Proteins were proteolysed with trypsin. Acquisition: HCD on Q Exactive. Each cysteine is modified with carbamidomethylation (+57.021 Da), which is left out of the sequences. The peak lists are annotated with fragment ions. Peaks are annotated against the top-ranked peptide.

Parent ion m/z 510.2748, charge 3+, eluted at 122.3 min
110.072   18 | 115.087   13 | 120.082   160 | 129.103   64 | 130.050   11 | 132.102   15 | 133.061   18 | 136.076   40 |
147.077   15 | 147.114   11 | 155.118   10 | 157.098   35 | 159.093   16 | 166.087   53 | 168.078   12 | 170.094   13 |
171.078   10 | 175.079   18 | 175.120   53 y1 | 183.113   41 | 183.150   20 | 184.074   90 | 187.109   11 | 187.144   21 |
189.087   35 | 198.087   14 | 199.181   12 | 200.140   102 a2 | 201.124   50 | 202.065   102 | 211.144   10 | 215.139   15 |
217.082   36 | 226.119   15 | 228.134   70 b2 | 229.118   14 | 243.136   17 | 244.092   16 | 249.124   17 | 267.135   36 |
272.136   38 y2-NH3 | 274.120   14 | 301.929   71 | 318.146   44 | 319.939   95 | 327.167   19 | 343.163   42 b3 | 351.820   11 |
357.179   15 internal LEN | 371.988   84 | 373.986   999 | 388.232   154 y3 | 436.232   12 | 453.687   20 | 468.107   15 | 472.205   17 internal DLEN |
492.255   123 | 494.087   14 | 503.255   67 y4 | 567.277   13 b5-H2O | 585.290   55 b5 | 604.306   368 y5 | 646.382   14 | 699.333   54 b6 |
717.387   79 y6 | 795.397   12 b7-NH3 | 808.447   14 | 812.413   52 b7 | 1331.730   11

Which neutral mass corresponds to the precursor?
M = (m/z − 1.00728) × 3 = 1527.803 Da.

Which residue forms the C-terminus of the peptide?
Arginine, written R.

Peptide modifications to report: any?
No modifications to list.

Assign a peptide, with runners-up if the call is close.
{"NLDLENLITDVNR": "confident, 99%"}

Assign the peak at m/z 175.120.
The ion y1 accounts for m/z 175.120: the last residue (R), charge 1+.

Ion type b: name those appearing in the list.
b2, b3, b5, b6 and b7.